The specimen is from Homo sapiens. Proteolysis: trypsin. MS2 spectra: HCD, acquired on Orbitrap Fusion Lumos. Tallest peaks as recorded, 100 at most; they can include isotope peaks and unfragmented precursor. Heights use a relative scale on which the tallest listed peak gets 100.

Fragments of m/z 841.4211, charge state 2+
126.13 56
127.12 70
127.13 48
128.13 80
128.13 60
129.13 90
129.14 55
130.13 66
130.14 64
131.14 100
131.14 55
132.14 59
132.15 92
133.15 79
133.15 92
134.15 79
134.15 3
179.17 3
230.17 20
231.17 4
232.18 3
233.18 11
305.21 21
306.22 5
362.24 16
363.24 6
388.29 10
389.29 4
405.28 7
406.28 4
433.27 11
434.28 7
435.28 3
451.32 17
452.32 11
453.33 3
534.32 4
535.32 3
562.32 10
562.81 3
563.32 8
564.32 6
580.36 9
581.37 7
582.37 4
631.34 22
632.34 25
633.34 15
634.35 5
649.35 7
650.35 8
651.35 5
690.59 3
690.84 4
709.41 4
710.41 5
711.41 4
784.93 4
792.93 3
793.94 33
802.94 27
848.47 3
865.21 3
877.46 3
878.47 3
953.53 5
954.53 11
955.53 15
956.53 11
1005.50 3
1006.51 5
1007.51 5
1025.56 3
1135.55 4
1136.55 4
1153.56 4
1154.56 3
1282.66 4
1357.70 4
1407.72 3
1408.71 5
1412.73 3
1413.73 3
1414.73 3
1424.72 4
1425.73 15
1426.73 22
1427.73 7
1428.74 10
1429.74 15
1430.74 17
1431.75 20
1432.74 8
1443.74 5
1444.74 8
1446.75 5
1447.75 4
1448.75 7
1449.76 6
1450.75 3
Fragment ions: 126.13: reporter, 127.12: reporter, 127.13: reporter, 128.13: reporter, 128.13: reporter, 129.13: reporter, 129.14: reporter, 130.13: reporter, 130.14: reporter, 131.14: reporter, 131.14: reporter, 132.14: reporter, 132.15: reporter, 133.15: reporter, 133.15: reporter, 134.15: reporter, 134.15: reporter, 305.21: intact tag, 306.22: intact tag isotope, 362.24: b1+, 363.24: b1+ isotope, 405.28: a2+, 406.28: a2+ isotope, 433.27: b2+, 451.32: y1+, 534.32: a3+, 535.32: a3+ isotope, 562.32: b3+, 580.36: y2+, 631.34: b4-H3PO4+, 709.41: y3+, 953.53: y5+
Potential peptides: {"[+304.2071]-GAES[+79.9663]PFEEK[+304.2071]": "high"}
Modified residues: a TMTpro tag on the N-terminus, phosphorylation on S4 and a TMTpro tag on K9
Calculated mass: 1680.8257 Da
Intensity explained: 71%
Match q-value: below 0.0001
Neutral mass: 1680.828 Da